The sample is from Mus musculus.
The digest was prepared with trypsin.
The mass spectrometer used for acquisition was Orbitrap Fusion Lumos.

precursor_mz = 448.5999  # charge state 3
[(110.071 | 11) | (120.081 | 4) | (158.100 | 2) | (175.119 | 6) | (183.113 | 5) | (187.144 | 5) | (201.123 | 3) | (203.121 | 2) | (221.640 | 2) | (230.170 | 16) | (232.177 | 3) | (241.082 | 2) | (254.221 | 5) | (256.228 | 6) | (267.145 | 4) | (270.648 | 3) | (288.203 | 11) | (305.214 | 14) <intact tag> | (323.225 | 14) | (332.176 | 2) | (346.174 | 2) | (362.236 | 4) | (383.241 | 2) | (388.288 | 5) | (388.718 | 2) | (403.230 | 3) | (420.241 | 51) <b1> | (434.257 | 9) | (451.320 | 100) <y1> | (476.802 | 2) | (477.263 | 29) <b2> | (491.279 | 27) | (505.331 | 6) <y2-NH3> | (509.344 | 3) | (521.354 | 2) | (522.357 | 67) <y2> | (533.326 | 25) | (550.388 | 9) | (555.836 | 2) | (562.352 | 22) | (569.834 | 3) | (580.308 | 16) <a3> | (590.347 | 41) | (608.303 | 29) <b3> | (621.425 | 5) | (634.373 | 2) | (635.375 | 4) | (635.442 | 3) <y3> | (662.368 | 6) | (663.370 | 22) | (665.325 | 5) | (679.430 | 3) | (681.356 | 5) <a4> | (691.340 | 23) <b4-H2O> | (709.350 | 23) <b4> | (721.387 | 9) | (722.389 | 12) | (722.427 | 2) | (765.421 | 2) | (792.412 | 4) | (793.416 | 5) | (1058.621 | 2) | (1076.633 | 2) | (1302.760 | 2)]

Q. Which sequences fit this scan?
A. [TMTpro]-DGMTIAK[TMTpro] [0.98]

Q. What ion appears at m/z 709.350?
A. m/z 709.350 is labelled b4, which refers to the first 4 residues (DGMT), charge 1+.

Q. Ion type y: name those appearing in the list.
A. y1, y2 and y3.